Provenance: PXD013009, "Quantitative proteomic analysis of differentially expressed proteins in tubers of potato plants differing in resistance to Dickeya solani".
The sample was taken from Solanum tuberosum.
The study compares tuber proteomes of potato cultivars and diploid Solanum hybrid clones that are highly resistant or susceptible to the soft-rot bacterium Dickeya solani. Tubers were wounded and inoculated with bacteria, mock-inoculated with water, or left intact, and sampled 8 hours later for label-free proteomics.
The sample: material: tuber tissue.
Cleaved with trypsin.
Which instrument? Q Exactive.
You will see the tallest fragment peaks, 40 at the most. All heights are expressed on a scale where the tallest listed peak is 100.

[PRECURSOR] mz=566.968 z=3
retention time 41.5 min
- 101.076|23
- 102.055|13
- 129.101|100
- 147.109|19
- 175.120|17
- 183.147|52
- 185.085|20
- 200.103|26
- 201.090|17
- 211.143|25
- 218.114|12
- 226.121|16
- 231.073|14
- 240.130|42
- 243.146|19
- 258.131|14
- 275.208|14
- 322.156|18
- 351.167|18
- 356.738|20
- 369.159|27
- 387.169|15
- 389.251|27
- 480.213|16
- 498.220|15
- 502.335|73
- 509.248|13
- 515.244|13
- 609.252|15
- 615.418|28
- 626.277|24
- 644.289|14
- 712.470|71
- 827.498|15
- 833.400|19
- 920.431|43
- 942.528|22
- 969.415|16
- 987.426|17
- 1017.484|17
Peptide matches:
1. EKEEQIDDPILNKK	99%
Modifications: none; Formula: C73H123N19O27; Share of listed intensity explained: 53%; Cleavages seen: 8 of 13; Neutral mass: 1697.882 Da
Fragment matches:
- 101.076|23 = unknown
- 102.055|13 = a1
- 129.101|100 = y1-H2O
- 147.109|19 = unknown
- 175.120|17 = unknown
- 183.147|52 = unknown
- 185.085|20 = unknown
- 200.103|26 = unknown
- 201.090|17 = unknown
- 211.143|25 = int. PI
- 218.114|12 = unknown
- 226.121|16 = unknown
- 231.073|14 = unknown
- 240.130|42 = unknown
- 243.146|19 = int. NK
- 258.131|14 = unknown
- 275.208|14 = y2
- 322.156|18 = unknown
- 351.167|18 = unknown
- 356.738|20 = y6++
- 369.159|27 = unknown
- 387.169|15 = unknown
- 389.251|27 = y3
- 480.213|16 = unknown
- 498.220|15 = b4-H2O
- 502.335|73 = y4
- 509.248|13 = unknown
- 515.244|13 = int. KEEQ
- 609.252|15 = unknown
- 615.418|28 = y5
- 626.277|24 = b5-H2O
- 644.289|14 = b5
- 712.470|71 = y6
- 827.498|15 = y7
- 833.400|19 = unknown
- 920.431|43 = unknown
- 942.528|22 = y8
- 969.415|16 = b8-H2O
- 987.426|17 = b8
- 1017.484|17 = unknown